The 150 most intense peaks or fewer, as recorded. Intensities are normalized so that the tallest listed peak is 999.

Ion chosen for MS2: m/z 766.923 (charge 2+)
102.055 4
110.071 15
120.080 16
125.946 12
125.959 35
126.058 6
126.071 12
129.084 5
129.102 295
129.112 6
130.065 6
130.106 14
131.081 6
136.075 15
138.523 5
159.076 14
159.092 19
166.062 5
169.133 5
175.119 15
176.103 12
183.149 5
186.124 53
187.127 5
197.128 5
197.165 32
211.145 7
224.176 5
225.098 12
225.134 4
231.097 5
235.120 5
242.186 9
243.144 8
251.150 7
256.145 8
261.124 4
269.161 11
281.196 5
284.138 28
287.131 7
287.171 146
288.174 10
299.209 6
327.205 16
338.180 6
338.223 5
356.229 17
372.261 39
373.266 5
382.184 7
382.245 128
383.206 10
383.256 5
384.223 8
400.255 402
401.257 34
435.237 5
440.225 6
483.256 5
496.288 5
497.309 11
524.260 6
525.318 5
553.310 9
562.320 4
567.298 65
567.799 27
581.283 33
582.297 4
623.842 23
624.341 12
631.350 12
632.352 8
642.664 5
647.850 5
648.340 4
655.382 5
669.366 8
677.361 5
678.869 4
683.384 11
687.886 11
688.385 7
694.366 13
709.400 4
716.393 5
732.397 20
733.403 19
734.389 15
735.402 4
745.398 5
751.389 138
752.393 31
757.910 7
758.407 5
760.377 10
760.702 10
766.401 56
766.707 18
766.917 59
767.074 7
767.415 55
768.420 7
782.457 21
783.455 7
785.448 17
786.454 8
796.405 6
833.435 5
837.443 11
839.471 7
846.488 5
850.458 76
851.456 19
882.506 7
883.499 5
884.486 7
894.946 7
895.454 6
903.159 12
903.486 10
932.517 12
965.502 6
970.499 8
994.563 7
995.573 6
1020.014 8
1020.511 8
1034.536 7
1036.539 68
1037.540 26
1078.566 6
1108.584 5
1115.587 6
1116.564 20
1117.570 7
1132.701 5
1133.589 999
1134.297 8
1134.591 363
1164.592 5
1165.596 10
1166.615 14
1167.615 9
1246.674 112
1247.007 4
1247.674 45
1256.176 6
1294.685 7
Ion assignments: Imm-R (129.112), a2 (131.081), Imm-Y (136.075), b2 (159.076), Imm-W (159.092), y1 (175.119), internal LP-CO (183.149), internal GK (186.124), internal GK M+1 (187.127), internal LP (211.145), internal KL (242.186), internal PW-CO (256.145), b3-H2O (269.161), internal PW (284.138), b3 (287.171), b3 M+1 (288.174), internal GKL (299.209), internal VGIG (327.205), y2 (338.180), a4 (372.261), a4 M+1 (373.266), b4-H2O (382.245), internal PWV (383.206), b4 (400.255), b4 M+1 (401.257), b10-H2O 2+ (496.288), b5 (497.309), y3 (524.260), internal KLPW (525.318), internal PWVGI (553.310), y9 2+ (567.298), y9 2+ M+1 (567.799), y4 (581.283), y10 2+ (623.842), y10 2+ M+1 (624.341), b6 (683.384), y11 2+ (687.886), y11 2+ M+1 (688.385), y5 (694.366), y12 2+ (716.393), y6 (751.389), y6 M+1 (752.393), precursor-H2O 2+ (757.910), precursor-H2O 2+ M+1 (758.407), precursor 2+ (766.917), precursor 2+ M+1 (767.415), b7 (782.457), b7 M+1 (783.455), y7-NH3 (833.435), b8 (839.471), y7 (850.458), y7 M+1 (851.456), y8 (1036.539), y8 M+1 (1037.540), y9-NH3 (1116.564), y9-NH3 M+1 (1117.570), y9 (1133.589), y9 M+1 (1134.591), y10 (1246.674), y10 M+1 (1247.674)
Peptide: TGKLPWVGIGWYR - 99%
Matched intensity: 75% | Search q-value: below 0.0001 | Taxon: Akkermansia muciniphila | Precursor neutral mass: 1531.831 Da | Stretches of unproven order: none

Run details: Species sampled: Akkermansia muciniphila ATCC BAA-835. Experimental condition: strain: MucT (ATCC BAA-835); material: cells; medium: basal medium; treatment: vehicle control; time: 12 h. Digestion of the proteins employed trypsin. Fragmentation: HCD; instrument: Orbitrap Exploris 480.